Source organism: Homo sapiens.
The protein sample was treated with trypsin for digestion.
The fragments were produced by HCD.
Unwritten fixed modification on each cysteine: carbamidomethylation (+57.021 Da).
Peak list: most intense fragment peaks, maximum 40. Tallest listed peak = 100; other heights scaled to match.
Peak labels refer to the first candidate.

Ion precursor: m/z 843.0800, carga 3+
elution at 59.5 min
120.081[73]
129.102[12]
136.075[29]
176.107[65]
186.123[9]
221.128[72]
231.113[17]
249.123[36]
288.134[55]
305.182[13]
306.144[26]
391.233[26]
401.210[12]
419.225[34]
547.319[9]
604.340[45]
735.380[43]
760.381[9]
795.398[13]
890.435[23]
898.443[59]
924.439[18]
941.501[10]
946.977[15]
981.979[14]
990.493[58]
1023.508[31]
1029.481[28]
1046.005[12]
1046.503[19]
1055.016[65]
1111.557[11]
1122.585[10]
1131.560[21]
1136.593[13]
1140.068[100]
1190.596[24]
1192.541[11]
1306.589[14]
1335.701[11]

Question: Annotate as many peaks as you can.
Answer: {"305.182": "y3", "547.319": "y5", "604.340": "y6", "735.380": "y7", "898.443": "y8", "1029.481": "y9", "1192.541": "y10", "1306.589": "y11", "890.435": "y15++", "946.977": "y16++", "990.493": "y17++", "1111.557": "y19++", "1140.068": "y20++", "760.381": "y20+++", "1190.596": "y21++", "249.123": "b2", "306.144": "b3", "419.225": "b4", "1122.585": "b10", "1335.701": "b12", "1055.016": "b18++", "129.102": "y1-H2O", "186.123": "y2-H2O", "401.210": "y4-H2O", "1131.560": "y20-NH3++", "231.113": "b2-H2O", "288.134": "b3-H2O", "1046.005": "b18-H2O++", "1046.503": "b18-NH3++", "221.128": "a2", "391.233": "a4", "120.081": "imm(F)", "136.075": "imm(Y)"}

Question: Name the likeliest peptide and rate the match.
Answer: FTGLESIFRAVNYMYMGKNTGK (prob. 0.90)